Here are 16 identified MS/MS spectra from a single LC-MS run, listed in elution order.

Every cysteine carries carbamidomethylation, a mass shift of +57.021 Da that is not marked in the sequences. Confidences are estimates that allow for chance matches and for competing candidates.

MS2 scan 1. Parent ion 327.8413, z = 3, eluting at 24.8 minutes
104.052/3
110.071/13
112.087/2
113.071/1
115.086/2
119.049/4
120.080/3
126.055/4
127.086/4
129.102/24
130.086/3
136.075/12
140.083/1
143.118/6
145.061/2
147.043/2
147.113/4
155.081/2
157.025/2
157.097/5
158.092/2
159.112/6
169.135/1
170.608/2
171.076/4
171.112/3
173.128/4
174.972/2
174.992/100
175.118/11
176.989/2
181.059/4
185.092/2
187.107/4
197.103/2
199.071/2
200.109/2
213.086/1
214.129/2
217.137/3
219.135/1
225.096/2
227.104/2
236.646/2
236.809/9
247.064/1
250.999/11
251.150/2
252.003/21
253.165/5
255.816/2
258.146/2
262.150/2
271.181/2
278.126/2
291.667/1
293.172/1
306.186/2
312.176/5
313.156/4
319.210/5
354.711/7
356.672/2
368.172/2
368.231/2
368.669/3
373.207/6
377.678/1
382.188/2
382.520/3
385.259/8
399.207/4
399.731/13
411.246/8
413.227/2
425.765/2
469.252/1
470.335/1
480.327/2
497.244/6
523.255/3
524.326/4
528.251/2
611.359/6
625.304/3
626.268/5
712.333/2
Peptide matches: {"VGISPDTHR": "confident"}
Peak annotations: a2 = 129.102, H immonium = 110.071, y1 = 175.118, y2 = 312.176, b2 = 157.097, y5++ = 313.156, y5 = 625.304, y3 = 413.227, y6 = 712.333, y6++ = 356.672, y4 = 528.251, R-NH3 immonium = 112.087, y1-NH3 = 158.092

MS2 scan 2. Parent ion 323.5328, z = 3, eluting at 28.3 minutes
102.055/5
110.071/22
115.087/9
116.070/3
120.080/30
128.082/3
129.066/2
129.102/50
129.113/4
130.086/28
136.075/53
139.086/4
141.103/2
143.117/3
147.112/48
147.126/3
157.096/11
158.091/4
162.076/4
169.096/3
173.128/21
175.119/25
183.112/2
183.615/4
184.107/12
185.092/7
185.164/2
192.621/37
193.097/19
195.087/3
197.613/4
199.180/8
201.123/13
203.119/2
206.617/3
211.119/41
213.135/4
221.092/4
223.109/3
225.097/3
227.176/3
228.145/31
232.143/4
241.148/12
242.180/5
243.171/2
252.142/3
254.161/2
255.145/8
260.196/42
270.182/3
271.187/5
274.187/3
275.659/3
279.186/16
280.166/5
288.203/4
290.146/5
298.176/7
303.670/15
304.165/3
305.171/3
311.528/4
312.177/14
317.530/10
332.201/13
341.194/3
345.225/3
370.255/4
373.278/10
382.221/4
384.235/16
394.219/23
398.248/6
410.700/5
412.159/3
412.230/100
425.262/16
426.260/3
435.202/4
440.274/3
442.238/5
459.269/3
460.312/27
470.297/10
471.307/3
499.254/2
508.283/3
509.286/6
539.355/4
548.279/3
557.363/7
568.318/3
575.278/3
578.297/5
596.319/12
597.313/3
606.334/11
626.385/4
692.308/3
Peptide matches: {"ARPSPSIIK": "confident"}
Peak annotations: b4 = 412.230, y1-H2O = 129.102, y1 = 147.112, y2 = 260.196, b2-NH3 = 211.119, b2 = 228.145, y1-NH3 = 130.086, y4 = 460.312, b4-H2O = 394.219, int(SI-CO) = 173.128, y5++ = 279.186, a4 = 384.235, int(SI) = 201.123, b6 = 596.319, int(PS-CO) = 157.096, y3 = 373.278, p-H2O+++ = 317.530, int(II-CO) = 199.180, b5++ = 255.145, int(PSI) = 298.176, y5 = 557.363, int(PS) = 185.092, b5 = 509.286, b6-H2O = 578.297, b6-NH3++ = 290.146, int(PSI-H2O) = 280.166, y5-H2O = 539.355, R immonium = 129.113, b4-H2O++ = 197.613, y6-H2O = 626.385, int(RPS) = 341.194, b4++ = 206.617, a6 = 568.318, y5-H2O++ = 270.182, int(II) = 227.176, y8-H2O++ = 440.274, int(RP) = 254.161, y2-NH3 = 243.171, int(SI-H2O) = 183.112

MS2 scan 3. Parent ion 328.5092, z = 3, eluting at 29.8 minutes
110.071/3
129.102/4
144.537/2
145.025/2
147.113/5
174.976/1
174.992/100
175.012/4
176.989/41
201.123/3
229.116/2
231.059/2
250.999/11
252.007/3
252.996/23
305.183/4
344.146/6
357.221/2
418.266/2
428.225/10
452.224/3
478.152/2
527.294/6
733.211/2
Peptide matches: {"IDDIVSGHK": "probable"}
Peak annotations: y4 = 428.225, b3 = 344.146, y5 = 527.294, y1 = 147.113, y1-H2O = 129.102, H immonium = 110.071, a2 = 201.123, b2 = 229.116

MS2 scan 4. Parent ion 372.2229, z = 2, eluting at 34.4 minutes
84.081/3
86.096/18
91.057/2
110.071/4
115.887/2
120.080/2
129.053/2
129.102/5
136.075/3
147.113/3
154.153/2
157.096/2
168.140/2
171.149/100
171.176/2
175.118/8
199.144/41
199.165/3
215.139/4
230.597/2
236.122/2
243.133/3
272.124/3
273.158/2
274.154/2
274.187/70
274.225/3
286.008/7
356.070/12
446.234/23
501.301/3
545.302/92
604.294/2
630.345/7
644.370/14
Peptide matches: {"VVVGDVR": "confident"}
Peak annotations: a2 = 171.149, y5 = 545.302, y2 = 274.187, b2 = 199.144, y4 = 446.234, y6 = 644.370, y1 = 175.118, int(VG-CO) = 129.102, int(VGD) = 272.124, y5++ = 273.158, int(VG) = 157.096

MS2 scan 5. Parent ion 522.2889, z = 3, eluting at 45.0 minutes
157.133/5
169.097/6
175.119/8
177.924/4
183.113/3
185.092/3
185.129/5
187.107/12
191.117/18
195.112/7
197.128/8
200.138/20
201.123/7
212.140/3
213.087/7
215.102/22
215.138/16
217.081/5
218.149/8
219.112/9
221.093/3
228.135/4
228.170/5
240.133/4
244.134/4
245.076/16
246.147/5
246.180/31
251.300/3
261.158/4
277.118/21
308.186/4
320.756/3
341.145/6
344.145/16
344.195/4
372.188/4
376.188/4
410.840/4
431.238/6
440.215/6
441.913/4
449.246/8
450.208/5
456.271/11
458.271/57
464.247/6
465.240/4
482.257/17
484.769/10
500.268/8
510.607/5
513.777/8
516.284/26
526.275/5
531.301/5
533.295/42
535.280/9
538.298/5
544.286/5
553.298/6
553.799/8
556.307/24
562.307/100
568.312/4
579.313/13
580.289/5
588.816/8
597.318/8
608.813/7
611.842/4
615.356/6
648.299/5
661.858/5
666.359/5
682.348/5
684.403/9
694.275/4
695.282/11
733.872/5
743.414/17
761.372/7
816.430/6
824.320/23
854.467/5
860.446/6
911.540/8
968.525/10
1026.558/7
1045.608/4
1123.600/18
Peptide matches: {"ELKEPPQGAHFLAK": "probable"}
Peak annotations: y10++ = 533.295, p-H2O+++ = 516.284, y2-H2O = 200.138, y7 = 743.414, b4-H2O = 482.257, a2 = 215.138, b5-H2O = 579.313, y9++ = 484.769, y9 = 968.525, b10-H2O++ = 535.280, y2 = 218.149, b5 = 597.318, y11-H2O++ = 588.816, b4 = 500.268, y2-NH3 = 201.123, b11-H2O++ = 608.813, y5 = 615.356, b10++ = 544.286, b5-NH3 = 580.289, y12++ = 661.858, y5++ = 308.186

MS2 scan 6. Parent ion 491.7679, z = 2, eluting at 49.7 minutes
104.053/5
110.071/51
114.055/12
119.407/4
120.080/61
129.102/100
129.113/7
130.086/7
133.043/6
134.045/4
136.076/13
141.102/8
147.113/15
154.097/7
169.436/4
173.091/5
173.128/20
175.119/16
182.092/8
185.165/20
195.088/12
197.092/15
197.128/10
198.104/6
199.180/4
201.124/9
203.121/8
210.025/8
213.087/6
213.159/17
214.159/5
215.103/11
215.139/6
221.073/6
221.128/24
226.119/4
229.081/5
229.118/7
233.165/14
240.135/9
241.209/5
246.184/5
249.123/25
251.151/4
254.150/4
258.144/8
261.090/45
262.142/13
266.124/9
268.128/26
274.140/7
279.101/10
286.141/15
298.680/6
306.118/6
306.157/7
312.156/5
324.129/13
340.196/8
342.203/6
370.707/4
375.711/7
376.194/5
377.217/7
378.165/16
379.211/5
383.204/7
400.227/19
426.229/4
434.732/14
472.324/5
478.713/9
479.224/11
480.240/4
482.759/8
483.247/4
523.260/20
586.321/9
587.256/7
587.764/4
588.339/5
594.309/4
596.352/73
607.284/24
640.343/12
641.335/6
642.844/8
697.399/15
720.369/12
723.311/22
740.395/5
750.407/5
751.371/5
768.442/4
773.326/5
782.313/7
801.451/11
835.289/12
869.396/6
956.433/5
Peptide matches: {"(+42.01)-ATATPVPQR": "confident"}
Peak annotations: y5 = 596.352, b3-H2O = 268.128, y3 = 400.227, y1 = 175.119, b2-H2O = 197.092, b3 = 286.141, y6 = 697.399, b1 = 114.055, b2 = 215.103, a3 = 258.144, y6-H2O++ = 340.196, y3-NH3 = 383.204, R immonium = 129.113, int(TAT) = 274.140, y5++ = 298.680, y7 = 768.442

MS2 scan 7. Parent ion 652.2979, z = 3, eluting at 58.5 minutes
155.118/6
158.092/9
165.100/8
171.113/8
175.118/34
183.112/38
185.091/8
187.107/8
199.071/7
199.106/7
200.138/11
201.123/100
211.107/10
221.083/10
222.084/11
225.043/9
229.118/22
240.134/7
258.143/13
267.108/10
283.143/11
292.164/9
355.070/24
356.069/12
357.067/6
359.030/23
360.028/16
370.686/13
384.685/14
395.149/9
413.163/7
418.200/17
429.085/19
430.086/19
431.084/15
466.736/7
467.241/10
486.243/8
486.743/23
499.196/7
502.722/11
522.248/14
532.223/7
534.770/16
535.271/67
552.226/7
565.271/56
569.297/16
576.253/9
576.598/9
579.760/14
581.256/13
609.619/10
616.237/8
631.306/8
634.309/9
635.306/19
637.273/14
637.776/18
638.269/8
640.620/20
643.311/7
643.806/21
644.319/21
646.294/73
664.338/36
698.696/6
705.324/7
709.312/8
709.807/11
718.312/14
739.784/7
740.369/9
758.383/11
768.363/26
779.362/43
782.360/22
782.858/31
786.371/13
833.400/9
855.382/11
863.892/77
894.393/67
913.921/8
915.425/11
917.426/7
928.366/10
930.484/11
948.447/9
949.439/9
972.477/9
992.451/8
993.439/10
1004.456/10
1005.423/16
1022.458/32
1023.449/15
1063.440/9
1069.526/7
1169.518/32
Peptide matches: {"EVYKEHFQDDVFNER": "confident"}
Peak annotations: a2 = 201.123, y13++ = 863.892, y7 = 894.393, y4 = 565.271, y6 = 779.362, y5 = 664.338, y1 = 175.118, y8 = 1022.458, y9 = 1169.518, y12++ isotope = 782.858, b6-H2O = 768.363, b2 = 229.118, y12++ = 782.360, b10-H2O++ isotope = 637.776, y3 = 418.200, y8-NH3 = 1005.423, b10-H2O++ = 637.273, y11++ = 718.312, b6-H2O++ = 384.685, b8-H2O++ = 522.248, b9-H2O++ = 579.760, int(KE) = 258.143, b6 = 786.371, y8-H2O++ = 502.722, b7-H2O = 915.425, a6 = 758.383, y4++ = 283.143, y13-NH3++ = 855.382, y11-NH3++ = 709.807, b2-H2O = 211.107, int(EH) = 267.108, int(YK) = 292.164, y1-NH3 = 158.092, y9-H2O++ = 576.253, y11-H2O++ = 709.312, b5-H2O = 631.306, int(KE-H2O) = 240.134

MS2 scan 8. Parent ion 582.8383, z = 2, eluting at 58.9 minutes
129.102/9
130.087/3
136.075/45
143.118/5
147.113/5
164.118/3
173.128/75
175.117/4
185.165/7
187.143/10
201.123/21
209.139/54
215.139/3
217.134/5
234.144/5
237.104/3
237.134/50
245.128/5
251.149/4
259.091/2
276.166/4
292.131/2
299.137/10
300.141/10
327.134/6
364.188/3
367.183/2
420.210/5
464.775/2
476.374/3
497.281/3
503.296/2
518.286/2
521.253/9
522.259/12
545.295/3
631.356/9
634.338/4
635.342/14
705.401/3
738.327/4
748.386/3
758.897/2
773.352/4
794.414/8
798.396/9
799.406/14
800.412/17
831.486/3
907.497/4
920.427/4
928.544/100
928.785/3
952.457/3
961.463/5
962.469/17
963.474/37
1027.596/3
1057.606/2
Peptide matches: {"HVPSLILETR": "confident"}
Peak annotations: y8 = 928.544, a2 = 209.139, b2 = 237.134, y2 = 276.166, y1 = 175.117, y7 = 831.486, y9 = 1027.596, y4 = 518.286, y8++ = 464.775

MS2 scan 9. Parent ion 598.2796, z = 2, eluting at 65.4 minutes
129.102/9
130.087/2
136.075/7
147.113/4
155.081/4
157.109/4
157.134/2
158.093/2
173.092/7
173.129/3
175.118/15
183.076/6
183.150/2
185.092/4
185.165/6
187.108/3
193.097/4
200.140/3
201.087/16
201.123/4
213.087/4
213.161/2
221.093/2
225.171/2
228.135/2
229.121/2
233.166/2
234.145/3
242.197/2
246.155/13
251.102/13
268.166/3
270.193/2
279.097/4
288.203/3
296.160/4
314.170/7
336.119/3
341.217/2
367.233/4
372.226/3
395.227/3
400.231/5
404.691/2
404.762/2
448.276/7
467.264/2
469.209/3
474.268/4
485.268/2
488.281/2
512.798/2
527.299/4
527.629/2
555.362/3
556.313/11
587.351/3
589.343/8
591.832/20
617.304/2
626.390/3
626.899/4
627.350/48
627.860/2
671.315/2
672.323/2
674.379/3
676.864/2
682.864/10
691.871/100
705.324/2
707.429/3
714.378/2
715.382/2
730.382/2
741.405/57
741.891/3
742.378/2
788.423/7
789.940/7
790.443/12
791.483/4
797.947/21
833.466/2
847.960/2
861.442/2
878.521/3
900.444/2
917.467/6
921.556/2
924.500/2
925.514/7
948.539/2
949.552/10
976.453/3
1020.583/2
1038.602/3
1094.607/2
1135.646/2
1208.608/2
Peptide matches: {"DYENSLGEIR": "probable"}
Peak annotations: y1 = 175.118, a2 = 251.102, y7 = 788.423, Y immonium = 136.075, y8 = 917.467, y4 = 474.268, b2 = 279.097, y1-H2O = 157.109, y6 = 674.379, y2 = 288.203, y5 = 587.351, y1-NH3 = 158.093, y2-H2O = 270.193, y8-NH3 = 900.444

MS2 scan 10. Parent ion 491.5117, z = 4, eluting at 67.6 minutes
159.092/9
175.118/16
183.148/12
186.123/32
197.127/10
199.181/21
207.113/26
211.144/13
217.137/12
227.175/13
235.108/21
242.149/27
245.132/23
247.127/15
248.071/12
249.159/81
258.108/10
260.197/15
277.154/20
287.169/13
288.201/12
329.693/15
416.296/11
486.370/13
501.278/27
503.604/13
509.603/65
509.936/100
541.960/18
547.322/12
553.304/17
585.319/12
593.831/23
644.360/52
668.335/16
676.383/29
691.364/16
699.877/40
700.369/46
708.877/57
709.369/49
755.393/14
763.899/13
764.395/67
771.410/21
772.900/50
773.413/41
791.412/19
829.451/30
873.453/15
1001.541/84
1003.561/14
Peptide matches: {"AAYLQETGKPLDEMLRK": "confident"}
Peak annotations: y8 = 1001.541, int(YL-CO) = 249.159, y13-NH3++ = 764.395, y12++ = 708.877, y11++ = 644.360, y13++ = 772.900, y12-NH3++ = 700.369, y12-H2O++ = 699.877, int(GK) = 186.123, y14++ = 829.451, y5 = 676.383, int(LQ) = 242.149, y8++ = 501.278, int(AY-CO) = 207.113, y10++ = 593.831, int(ML) = 245.132, int(AY) = 235.108, int(YL) = 277.154, y6 = 791.412, y14+++ = 553.304, y5-H2O++ = 329.693, y13-H2O++ = 763.899, int(PL) = 211.144, y10-NH3++ = 585.319, int(ML-CO) = 217.137, int(PL-CO) = 183.148, y3 = 416.296, int(QE) = 258.108

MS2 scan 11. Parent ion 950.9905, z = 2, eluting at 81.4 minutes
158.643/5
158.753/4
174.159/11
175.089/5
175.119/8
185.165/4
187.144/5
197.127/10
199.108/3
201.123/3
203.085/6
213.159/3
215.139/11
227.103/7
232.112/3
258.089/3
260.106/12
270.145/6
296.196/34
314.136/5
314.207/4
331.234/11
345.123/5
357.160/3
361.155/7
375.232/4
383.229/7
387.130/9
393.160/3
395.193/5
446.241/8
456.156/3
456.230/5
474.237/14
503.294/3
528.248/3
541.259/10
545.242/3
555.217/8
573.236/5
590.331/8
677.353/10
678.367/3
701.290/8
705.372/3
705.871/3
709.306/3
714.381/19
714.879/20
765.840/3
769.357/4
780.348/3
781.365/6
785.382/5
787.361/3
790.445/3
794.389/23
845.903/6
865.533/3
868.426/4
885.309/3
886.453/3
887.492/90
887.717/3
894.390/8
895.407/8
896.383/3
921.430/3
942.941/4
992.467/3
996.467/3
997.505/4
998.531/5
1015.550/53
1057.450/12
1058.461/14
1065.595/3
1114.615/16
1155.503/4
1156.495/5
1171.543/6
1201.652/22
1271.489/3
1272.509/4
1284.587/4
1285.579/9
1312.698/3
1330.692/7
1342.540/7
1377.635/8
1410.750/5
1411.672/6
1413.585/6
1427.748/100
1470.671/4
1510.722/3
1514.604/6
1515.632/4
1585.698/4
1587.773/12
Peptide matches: {"LTVCPESVQPLSSQSLR": "confident"}
Peak annotations: y13 = 1427.748, y8 = 887.492, y9 = 1015.550, b3-H2O = 296.196, y14++ = 794.389, y11 = 1201.652, y13++ isotope = 714.879, y13++ = 714.381, y10 = 1114.615, b4 = 474.237, int(VC) = 260.106, y14 = 1587.773, b2 = 215.139, int(PESVQ) = 541.259, y6 = 677.353, b2-H2O = 197.127, int(CPE) = 387.130, y5 = 590.331, a4 = 446.241, y1 = 175.119, y12 = 1330.692, int(TVC) = 361.155, int(PE) = 227.103, b4-H2O = 456.230, y9-NH3 = 998.531, y14-H2O++ = 785.382, int(PES) = 314.136, a2 = 187.144, b3 = 314.207, b8-H2O = 868.426, y3 = 375.232, b7-H2O = 769.357, int(VCP) = 357.160, int(TV) = 201.123, int(VC-CO) = 232.112, b7 = 787.361, y13-NH3++ = 705.871, int(CP) = 258.089, y7 = 790.445, y4 = 503.294, y13-H2O++ = 705.372, y12-H2O = 1312.698, int(PE-CO) = 199.108, b9-H2O = 996.467

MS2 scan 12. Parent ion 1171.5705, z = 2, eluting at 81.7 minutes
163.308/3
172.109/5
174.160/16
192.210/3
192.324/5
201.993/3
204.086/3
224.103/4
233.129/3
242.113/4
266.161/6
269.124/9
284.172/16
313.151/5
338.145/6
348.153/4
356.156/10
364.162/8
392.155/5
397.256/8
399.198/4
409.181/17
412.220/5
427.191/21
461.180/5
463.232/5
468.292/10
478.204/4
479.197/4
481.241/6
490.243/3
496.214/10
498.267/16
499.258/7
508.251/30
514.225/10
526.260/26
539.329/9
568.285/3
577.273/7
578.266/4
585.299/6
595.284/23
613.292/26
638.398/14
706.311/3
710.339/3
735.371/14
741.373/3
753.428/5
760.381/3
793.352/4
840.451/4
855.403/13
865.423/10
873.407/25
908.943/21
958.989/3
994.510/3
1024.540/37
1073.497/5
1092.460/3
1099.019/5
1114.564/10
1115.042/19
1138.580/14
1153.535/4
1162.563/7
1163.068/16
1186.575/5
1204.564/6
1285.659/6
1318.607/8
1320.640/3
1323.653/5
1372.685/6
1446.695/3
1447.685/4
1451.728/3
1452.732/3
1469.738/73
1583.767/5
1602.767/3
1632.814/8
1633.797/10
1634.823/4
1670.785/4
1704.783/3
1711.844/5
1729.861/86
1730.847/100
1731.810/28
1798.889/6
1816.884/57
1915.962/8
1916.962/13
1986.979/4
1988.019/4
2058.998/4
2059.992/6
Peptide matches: {"GGPGSAVSPYPSFNPSSDVAALHK": "confident"}
Peak annotations: y16 = 1729.861, y14 = 1469.738, y17 = 1816.884, y10 = 1024.540, b7-H2O = 508.251, b7 = 526.260, b8 = 613.292, b10 = 873.407, b8-H2O = 595.284, b6 = 427.191, y17++ = 908.943, b6-H2O = 409.181, y2 = 284.172, p-NH3++ = 1163.068, a7 = 498.267, y11 = 1138.580, y6 = 638.398, y14++ = 735.371, b10-H2O = 855.403, y18 isotope = 1916.962, y16++ = 865.423, y4 = 468.292, b5 = 356.156, y22++ = 1114.564, b4 = 269.124, y5 = 539.329, b14 = 1318.607, y15 = 1632.814, y3 = 397.256, y18 = 1915.962, p-H2O++ = 1162.563, a8 = 585.299, b22 isotope = 2059.992, y2-H2O = 266.161, b13 = 1204.564, b5-H2O = 338.145, y12 = 1285.659, y13 = 1372.685, y17-H2O = 1798.889, y16-H2O = 1711.844, y7 = 753.428, int(PGSA) = 313.151, int(PGSAV) = 412.220, int(PGS) = 242.113, b22 = 2058.998, int(SPY) = 348.153, a6 = 399.198, y8 = 840.451, int(PGS-H2O) = 224.103, y19 = 1986.979, y14-NH3 = 1452.732, y14-H2O = 1451.728, b9 = 710.339

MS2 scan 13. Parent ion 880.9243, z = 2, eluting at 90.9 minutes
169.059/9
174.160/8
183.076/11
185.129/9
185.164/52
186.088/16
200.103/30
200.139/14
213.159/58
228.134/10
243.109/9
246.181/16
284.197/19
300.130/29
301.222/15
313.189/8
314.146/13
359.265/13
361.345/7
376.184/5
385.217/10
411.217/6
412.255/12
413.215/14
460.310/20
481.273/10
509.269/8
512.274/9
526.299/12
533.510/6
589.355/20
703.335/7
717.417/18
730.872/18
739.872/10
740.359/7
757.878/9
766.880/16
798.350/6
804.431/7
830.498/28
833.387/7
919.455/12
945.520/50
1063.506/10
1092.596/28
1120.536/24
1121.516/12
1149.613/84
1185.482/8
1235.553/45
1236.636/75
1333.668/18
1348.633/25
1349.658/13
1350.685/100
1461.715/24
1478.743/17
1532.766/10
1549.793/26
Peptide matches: {"GQNLLDGGSPFYTTYK": "confident"}
Peak annotations: y11 = 1235.553, b3 = 300.130, y12 = 1348.633, y13 = 1461.715, y10 = 1120.536, b2 = 186.088, b4 = 413.215, y7 = 919.455, b5 = 526.299, y9 = 1063.506, a4 = 385.217, y4 = 512.274, b2-NH3 = 169.059, b5-NH3 = 509.269, y3 = 411.217

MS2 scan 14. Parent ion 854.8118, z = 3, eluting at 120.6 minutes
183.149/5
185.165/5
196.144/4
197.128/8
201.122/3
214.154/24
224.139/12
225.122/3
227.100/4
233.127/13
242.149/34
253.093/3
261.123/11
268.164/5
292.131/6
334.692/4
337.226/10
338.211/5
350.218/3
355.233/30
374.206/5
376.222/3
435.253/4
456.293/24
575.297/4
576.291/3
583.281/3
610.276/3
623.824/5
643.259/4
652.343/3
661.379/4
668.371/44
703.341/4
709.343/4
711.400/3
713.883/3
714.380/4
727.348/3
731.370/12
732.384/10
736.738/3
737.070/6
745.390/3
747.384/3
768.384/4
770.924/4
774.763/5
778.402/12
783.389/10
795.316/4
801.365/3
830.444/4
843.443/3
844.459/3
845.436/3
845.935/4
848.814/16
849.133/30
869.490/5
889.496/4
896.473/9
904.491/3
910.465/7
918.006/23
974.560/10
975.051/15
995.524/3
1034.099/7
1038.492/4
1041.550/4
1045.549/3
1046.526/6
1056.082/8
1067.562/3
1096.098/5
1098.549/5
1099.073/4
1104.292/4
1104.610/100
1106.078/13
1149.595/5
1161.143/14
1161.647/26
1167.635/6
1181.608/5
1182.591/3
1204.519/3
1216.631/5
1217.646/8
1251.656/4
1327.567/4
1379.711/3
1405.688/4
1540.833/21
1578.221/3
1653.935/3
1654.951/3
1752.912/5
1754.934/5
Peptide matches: {"QLLPYIGSVRPLVTELDPDAPIR": "probable"}
Peak annotations: y20++ = 1104.610, y6 = 668.371, b2 = 242.149, b3 = 355.233, p-NH3+++ = 849.133, y21++ isotope = 1161.647, y4 = 456.293, a2 = 214.154, y17++ = 918.006, p-H2O+++ = 848.814, y21++ = 1161.143, int(PY-CO) = 233.127, b2-H2O = 224.139, int(PY) = 261.123, y18++ = 974.560, b3-H2O = 337.226, y7 = 783.389, y8 = 896.473, y19++ = 1056.082, y20+++ isotope = 737.070, b3-NH3 = 338.211, int(LPY) = 374.206, y20-NH3++ = 1096.098, y6++ = 334.692, y16++ = 889.496, b4-NH3 = 435.253, b6-NH3 = 711.400, int(VT) = 201.122, b19-NH3++ = 1045.549, y20+++ = 736.738, b2-NH3 = 225.122

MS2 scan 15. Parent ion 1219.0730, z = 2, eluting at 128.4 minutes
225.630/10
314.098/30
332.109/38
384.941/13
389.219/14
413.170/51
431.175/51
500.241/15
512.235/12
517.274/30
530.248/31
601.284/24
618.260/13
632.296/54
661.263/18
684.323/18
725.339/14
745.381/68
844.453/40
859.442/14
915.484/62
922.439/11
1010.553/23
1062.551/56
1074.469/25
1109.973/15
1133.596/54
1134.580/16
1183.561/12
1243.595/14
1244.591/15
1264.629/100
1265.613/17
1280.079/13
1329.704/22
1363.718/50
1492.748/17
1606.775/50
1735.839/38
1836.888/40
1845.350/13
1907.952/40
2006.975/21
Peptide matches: {"DDTVVATENEVMAFAVLDQNQK": "confident"}
Peak annotations: y11 = 1264.629, y6 = 745.381, y8 = 915.484, y9 = 1062.551, y5 = 632.296, y10 = 1133.596, b4-H2O = 413.170, b4 = 431.175, y14 = 1606.775, y12 = 1363.718, y17 = 1907.952, y7 = 844.453, y16 = 1836.888, b3 = 332.109, y15 = 1735.839, b5 = 530.248, y4 = 517.274, b3-H2O = 314.098, b10 = 1074.469, b6 = 601.284, y18 = 2006.975, b7-H2O = 684.323, y13 = 1492.748, y4-NH3 = 500.241, y3 = 389.219, b5-H2O = 512.235

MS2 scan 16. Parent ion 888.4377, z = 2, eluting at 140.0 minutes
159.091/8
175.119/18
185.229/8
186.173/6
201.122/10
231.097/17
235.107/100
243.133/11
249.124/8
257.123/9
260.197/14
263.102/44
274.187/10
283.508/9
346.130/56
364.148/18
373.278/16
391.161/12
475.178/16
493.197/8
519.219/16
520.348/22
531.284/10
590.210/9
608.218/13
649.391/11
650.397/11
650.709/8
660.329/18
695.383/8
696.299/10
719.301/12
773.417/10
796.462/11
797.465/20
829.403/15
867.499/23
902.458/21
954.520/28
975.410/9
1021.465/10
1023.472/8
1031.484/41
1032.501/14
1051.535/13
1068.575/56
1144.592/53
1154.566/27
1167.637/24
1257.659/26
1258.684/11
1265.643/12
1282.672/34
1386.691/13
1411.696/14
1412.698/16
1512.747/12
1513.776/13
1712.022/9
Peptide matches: {"DFQQLLEELEQEVR": "confident"}
Peak annotations: a2 = 235.107, y9 = 1144.592, b2 = 263.102, y8 = 1031.484, y10 = 1257.659, y7 = 902.458, y1 = 175.119, y5 = 660.329, b4 = 519.219, y12 = 1513.776, b3 = 391.161, y2 = 274.187, y6 = 773.417, y4 = 531.284
Likely also present: DFTEDVNSAFEFLLK (2+, m/z 887.93): y2 = 260.197, b3 = 364.148, y3 = 373.278, y4 = 520.348, b5 = 608.218, y5 = 649.391, y6 = 796.462, y7 = 867.499, y8 = 954.520, y9 = 1068.575, y10 = 1167.637, y11 = 1282.672, y13 = 1512.747

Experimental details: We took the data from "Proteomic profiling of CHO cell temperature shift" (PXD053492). This sample is of Cricetulus griseus origin. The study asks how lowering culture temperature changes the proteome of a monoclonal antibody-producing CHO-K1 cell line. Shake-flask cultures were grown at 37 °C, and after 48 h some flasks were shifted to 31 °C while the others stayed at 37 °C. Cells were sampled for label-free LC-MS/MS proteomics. Sample details: strain: CHO-K1 (monoclonal antibody producing); material: cells; medium: SFM-II; treatment: temperature shift to 31 °C. The proteins had been digested by trypsin. Spectra were recorded on Orbitrap Eclipse using HCD fragmentation.